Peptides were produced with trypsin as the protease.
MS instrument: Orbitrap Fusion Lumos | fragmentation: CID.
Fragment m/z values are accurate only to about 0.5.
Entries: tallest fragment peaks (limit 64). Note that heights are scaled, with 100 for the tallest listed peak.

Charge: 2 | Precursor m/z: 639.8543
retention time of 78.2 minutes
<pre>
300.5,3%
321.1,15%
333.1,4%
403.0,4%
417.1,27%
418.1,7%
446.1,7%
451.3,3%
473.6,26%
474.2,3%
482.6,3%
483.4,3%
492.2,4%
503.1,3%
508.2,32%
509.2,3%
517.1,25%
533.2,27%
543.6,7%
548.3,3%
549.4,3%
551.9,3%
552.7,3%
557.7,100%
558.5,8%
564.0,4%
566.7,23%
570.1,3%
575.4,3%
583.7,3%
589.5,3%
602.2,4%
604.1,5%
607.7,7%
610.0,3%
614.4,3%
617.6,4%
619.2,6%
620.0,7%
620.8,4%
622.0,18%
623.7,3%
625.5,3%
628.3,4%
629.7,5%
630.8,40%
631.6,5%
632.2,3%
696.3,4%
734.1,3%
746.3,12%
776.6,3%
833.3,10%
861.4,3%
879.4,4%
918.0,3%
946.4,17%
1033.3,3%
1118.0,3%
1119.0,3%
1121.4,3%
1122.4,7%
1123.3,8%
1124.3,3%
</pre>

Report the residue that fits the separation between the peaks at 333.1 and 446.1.
The observed gap, 113.0, agrees with the residue mass of leucine or isoleucine (L/I), 113.1.

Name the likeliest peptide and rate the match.
(tmtpro)-LDYHISVQ, confident, 99%

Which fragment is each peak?
| m/z | ion |
|---|---|
| 333.1 | y3 |
| 417.1 | b4++ |
| 446.1 | y4 |
| 508.2 | b6-H2O++ |
| 533.2 | b2 |
| 566.7 | b7++ |
| 630.8 | precursor-H2O++ |
| 696.3 | b3 |
| 746.3 | y6 |
| 833.3 | b4 |
| 946.4 | b5 |

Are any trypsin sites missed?
Missed sites: 0.